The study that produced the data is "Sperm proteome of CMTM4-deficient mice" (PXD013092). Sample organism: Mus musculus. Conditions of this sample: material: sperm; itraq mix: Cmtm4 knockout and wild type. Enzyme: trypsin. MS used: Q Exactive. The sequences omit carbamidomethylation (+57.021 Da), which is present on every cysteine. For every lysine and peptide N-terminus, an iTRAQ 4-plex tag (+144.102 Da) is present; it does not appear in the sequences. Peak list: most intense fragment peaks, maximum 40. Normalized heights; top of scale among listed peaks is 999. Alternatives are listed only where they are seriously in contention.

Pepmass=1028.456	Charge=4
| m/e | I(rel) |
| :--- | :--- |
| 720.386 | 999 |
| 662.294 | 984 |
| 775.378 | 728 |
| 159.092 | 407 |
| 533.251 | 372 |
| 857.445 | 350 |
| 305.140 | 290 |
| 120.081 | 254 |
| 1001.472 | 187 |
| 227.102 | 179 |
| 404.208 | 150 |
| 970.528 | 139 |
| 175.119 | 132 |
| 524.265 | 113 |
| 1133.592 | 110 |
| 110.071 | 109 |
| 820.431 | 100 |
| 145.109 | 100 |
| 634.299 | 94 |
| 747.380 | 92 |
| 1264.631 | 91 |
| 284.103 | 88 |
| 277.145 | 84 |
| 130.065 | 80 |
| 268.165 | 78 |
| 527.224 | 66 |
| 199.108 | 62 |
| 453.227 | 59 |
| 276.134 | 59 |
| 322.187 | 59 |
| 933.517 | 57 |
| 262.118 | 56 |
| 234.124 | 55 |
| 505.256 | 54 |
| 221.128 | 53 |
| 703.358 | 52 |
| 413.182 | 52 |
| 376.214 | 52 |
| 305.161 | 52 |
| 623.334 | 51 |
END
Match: CVEELPEWNFDGSSTFQSEGSNSDMYLHPVAMFR (prob. 90%)
Formula: C177[13C]3H260N45[15N]O59S3
Calculated mass: 4109.7992 Da
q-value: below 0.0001
Protein: Glutamine synthetase (Glul, P15105)
Peak annotations:
* 720.386 = y6
* 662.294 = b4
* 775.378 = b5
* 159.092 = Imm-W
* 533.251 = b3
* 857.445 = y7
* 305.140 = b1
* 120.081 = Imm-F
* 1001.472 = b7
* 227.102 = PE internal
* 404.208 = b2
* 970.528 = y8
* 175.119 = y1
* 524.265 = y4
* 1133.592 = y9
* 110.071 = Imm-H
* 145.109 = intact tag
* 634.299 = a4
* 747.380 = a5
* 1264.631 = y10
* 277.145 = a1
* 268.165 = PVA internal
* 527.224 = PEWN internal
* 199.108 = PE-CO internal
* 453.227 = y3
* 276.134 = FQ internal
* 322.187 = y2
* 262.118 = NF internal
* 234.124 = NF-CO internal
* 505.256 = a3
* 703.358 = y6-NH3
* 413.182 = PEW internal
* 376.214 = a2
* 305.161 = y2-NH3
* 623.334 = y5